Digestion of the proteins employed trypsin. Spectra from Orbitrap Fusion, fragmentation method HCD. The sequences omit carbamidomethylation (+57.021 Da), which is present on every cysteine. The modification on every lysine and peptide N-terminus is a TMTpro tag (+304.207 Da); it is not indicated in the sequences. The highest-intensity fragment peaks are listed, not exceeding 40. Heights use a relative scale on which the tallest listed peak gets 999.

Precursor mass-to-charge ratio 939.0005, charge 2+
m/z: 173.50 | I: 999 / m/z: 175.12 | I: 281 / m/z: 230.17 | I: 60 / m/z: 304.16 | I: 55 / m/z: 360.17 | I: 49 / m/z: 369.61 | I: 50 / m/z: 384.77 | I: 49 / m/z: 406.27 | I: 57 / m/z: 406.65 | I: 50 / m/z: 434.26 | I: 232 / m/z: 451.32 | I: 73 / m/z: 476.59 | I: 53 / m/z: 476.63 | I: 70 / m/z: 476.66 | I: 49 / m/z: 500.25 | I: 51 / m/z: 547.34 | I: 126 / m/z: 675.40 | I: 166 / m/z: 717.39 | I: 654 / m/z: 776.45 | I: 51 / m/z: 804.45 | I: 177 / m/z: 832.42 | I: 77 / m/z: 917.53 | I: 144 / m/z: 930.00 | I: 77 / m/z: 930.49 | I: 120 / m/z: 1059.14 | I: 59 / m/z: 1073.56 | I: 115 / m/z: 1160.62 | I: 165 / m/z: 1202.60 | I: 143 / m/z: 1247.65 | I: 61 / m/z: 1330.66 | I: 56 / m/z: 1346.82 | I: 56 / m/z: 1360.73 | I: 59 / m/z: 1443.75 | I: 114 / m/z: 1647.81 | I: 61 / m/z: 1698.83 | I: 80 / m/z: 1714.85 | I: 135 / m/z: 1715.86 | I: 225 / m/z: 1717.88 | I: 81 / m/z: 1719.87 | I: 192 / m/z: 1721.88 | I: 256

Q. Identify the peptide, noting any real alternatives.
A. ELQELQDSLNVER
Assignment confidence: secure, 99%

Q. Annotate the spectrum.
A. y6 at 717.39 | y1 at 175.12 | b1 at 434.26 | b4 at 804.45 | b3 at 675.40 | b7 at 1160.62 | b5 at 917.53 | y10 at 1202.60 | b2 at 547.34 | p-NH3^2 at 930.49 | y9 at 1073.56 | y12 at 1443.75 | y7 at 832.42 | p-H2O^2 at 930.00 | b8 at 1247.65 | b9 at 1360.73 | a1 at 406.27 | y11 at 1330.66 | y2 at 304.16 | a4 at 776.45 | y4-NH3 at 500.25